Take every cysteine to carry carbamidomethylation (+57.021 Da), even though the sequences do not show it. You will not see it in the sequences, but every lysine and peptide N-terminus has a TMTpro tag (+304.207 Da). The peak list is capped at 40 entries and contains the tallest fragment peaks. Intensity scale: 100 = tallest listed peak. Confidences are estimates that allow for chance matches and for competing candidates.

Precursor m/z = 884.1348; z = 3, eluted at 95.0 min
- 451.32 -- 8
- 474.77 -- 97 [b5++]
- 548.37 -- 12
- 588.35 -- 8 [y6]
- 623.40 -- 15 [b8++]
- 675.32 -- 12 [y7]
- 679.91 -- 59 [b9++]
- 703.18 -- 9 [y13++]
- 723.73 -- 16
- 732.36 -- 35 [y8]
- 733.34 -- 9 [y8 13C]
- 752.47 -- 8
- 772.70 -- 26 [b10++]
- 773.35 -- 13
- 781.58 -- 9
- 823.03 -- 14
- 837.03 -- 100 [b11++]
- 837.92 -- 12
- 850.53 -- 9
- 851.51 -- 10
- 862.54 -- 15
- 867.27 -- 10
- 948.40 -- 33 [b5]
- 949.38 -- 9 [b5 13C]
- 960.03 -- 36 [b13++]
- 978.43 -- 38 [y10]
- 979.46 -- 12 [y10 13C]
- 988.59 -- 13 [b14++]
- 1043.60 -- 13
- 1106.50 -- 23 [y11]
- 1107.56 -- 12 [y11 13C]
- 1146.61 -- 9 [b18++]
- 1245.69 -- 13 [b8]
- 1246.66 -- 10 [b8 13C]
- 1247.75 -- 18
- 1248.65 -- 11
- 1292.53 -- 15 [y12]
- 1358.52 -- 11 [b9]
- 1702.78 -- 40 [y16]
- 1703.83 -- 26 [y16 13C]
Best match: NREEDPSLLWQVFGSATGLAR (confidence 0.90)
Modifications: only the fixed ones; Chemical formula: C111[13C]7H185N31[15N]2O36; Calculated mass: 2649.3836 Da; Precursor error: -0.4 ppm; Intensity explained: 79%; Backbone bonds with an ion: 9 of 20; Source protein: Voltage-dependent calcium channel subunit alpha-2/delta-1 (CACNA2D1, P54289); Position in protein: 196-216; Protein's organism: Homo sapiens; Measured neutral mass: 2649.383 Da; Order taken from the database: N1-D5, P6-L8, V12-F13, A16-G18, L19-R21

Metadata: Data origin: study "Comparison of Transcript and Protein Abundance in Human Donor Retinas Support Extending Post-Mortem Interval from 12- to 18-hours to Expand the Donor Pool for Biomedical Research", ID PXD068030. This sample is of Homo sapiens origin. Experimental condition: material: retina (macular punch inferior to fovea); mixed in multiplex: post-mortem interval 12 h and 18 h, 7 donors; fraction: high pH fraction 31% acetonitrile. Enzyme used for proteolysis: trypsin. MS2 spectra: CID, acquired on Orbitrap Eclipse. Fragment tolerance: 0.5 m/z.